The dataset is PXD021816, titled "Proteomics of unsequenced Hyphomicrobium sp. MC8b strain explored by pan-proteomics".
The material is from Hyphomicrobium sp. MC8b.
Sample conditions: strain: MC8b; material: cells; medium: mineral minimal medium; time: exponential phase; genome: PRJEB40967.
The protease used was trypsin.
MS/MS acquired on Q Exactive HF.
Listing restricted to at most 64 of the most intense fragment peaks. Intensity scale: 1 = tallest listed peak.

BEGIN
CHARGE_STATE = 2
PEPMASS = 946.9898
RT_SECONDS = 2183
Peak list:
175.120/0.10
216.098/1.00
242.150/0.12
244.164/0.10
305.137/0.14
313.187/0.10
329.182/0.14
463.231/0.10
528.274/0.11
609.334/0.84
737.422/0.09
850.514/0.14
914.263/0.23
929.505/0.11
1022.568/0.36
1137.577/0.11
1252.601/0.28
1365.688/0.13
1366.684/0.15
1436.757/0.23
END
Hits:
  SQLQALDDGDLKPEHVK, firm, 99%
Formula: C81H133N23O29 | Monoisotopic mass: 1891.9640 Da | Backbone bonds with an ion: 10 of 16 | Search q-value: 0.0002 | Residues the ladder does not order: S1-Q2, G9-D10, P13-K17
Annotated peaks:
216.10: b2
242.15: internal QL
313.19: internal LQA
329.18: b3
463.23: internal PEHV
528.27: b5
609.33: y5
737.42: y6
850.51: y7
1022.57: y9
1137.58: y10
1252.60: y11
1365.69: y12
1366.68: y12 M+1
1436.76: y13